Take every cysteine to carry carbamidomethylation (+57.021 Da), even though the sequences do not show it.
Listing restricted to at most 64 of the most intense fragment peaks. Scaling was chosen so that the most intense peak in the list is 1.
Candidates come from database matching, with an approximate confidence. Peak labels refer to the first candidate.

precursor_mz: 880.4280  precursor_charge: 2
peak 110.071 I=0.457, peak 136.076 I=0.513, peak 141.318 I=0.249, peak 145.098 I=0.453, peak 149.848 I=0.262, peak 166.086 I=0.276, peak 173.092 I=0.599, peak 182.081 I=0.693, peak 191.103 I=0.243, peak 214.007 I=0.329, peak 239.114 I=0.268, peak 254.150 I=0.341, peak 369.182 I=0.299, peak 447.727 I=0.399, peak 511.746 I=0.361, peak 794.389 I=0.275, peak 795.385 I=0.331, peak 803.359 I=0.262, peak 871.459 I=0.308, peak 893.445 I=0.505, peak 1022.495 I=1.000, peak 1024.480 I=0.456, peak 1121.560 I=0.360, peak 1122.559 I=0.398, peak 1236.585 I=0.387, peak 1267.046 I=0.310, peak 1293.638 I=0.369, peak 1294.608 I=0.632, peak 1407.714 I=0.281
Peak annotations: 182.081 is y(1) +Y, 239.114 is b(2) +HT, 794.389 is b(7), 893.445 is b(8) +V, 1022.495 is b(9) +E, 511.746 is b(9)^2, 1121.560 is b(10) +V, 1236.585 is b(11) +D, 145.098 is TA-CO internal, 173.092 is TA internal, 110.071 is imm. H, 136.076 is imm. Y, 1122.559 is b(10) iso1
Proposed sequence: HTLGQQEVEVDGLTAY
Probability: 90%
Close rivals: none in contention
Modified residues: none | Molecular formula: C76H118N20O28 | Calculated mass: 1758.8424 Da | Explained intensity: 54% | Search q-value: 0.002 | From protein: N-acetylglucosamine-6-phosphate deacetylase (AMDHD2, Q9Y303) | Organism: Homo sapiens | Neutral mass: 1758.841 Da | Peptide ends: one end was not made by the enzyme

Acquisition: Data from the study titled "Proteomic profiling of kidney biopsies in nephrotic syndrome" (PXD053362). Derived from Homo sapiens. Kidney biopsies from children and adults with idiopathic nephrotic syndrome, classified as minimal change disease or focal segmental glomerulosclerosis across three age groups, were laser-microdissected into glomeruli and tubulointerstitium and analysed by label-free proteomics. The aim was to find proteomic patterns related to histological pattern and age. Sample details: material: laser-microdissected kidney biopsy tissue (FFPE); clinical group: idiopathic nephrotic syndrome. Proteolytic enzyme: trypsin. Instrument: Orbitrap Exploris 480; fragmentation: HCD.